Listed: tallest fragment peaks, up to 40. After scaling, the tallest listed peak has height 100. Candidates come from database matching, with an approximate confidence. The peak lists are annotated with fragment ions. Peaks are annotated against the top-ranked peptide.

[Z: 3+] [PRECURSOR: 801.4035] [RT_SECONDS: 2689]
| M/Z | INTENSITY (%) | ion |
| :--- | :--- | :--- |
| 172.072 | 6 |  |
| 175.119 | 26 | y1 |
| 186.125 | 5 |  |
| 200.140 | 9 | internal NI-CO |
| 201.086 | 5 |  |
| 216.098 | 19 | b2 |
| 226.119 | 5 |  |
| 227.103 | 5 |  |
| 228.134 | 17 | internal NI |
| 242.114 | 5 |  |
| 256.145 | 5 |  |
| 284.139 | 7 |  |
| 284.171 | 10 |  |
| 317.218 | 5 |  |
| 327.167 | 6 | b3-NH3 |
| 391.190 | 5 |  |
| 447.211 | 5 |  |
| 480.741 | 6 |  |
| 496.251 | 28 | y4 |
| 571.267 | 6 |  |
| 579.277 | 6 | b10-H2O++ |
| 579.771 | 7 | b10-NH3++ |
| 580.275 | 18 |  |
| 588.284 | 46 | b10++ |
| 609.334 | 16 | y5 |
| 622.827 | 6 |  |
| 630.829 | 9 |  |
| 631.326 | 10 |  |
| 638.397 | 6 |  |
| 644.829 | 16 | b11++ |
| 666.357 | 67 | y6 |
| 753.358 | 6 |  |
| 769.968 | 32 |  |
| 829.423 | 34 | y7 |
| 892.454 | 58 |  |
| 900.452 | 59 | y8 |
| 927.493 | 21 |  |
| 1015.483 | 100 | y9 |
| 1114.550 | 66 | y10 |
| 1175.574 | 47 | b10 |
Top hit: TNKFTHGFQNIVDAYGIGTYR
Confidence: 0.99
Molecular formula: C109H160N30O32 | Calculated monoisotopic mass: 2401.1815 Da | Explained intensity: 70% | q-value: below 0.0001 | Taxon: Mus musculus | Observed mass: 2401.189 Da

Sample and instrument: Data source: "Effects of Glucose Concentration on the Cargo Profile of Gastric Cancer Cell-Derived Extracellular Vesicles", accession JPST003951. Sample from Mus musculus. EVs isolated from conditioned media of GAN-KP cells; proteins analysed by LC-MS/MS on a Q Exactive and searched against SwissProt Mus musculus. Cleavage enzyme: trypsin. Spectra were acquired on Q Exactive.